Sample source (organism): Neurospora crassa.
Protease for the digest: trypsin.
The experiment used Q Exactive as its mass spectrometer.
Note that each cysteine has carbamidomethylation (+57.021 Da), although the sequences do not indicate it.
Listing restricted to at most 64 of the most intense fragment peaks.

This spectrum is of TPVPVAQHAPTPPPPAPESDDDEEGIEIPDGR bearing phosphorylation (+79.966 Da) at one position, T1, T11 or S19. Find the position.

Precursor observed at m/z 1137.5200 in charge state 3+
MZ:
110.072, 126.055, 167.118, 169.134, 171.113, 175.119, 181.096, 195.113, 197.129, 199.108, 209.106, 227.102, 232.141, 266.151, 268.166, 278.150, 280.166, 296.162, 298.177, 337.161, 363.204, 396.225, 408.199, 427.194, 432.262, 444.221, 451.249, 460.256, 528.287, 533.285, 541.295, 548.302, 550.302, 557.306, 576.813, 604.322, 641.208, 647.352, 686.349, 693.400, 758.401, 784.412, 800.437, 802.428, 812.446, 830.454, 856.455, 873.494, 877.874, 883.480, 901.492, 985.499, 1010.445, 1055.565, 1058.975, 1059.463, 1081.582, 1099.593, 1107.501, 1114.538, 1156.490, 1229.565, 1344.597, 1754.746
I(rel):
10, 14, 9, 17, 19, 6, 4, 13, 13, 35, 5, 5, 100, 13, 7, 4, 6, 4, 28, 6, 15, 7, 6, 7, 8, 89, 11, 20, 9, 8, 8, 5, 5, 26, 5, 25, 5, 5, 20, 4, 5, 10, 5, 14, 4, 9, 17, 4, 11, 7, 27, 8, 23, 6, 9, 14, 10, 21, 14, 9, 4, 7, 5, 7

The residue carrying it is S19: TPVPVAQHAPTPPPPAPES(+79.97)DDDEEGIEIPDGR. Ion(s) b11(2+) at 550.302, b13(2+) at 647.352 and b11 at 1099.593: match for S19, no match for T11. Localization to S19 is in line with b2 at 199.108, b3 at 298.177 and b9 at 901.492; localization to T1 is not.

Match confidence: almost certain
Interpreted peaks:
110.072: imm H
167.118: internal-PP-28
169.134: internal-PV-28
171.113: a2
175.119: y1
181.096: b2-18
195.113: internal-PP
197.129: internal-PV
199.108: b2
209.106: internal-HA
227.102: internal-PE
232.141: y2
266.151: internal-PPA
268.166: internal-PVA
278.150: internal-PTP-18
280.166: b3-18
296.162: internal-PTP
298.177: b3
337.161: internal-AQH
363.204: internal-PPPA
396.225: internal-PVAQ
408.199: internal-AQHA
427.194: y4-17
444.221: y4
451.249: b9(2+)
460.256: internal-PPPPA
533.285: internal-PVAQH
541.295: b11-18(2+)
550.302: b11(2+)
557.306: y5
604.322: internal-PVAQHA
647.352: b13(2+)
686.349: y6
693.400: b7
812.446: b8-18
830.454: b8
856.455: y8
873.494: a9
877.874: y16-98(2+)
883.480: b9-18
901.492: b9
985.499: y9
1010.445: y19-98(2+)
1058.975: y20-98(2+)
1081.582: b11-18
1099.593: b11
1107.501: y21-98(2+)
1114.538: y10
1156.490: y21(2+)
1229.565: y11
1344.597: y12
1754.746: y16-98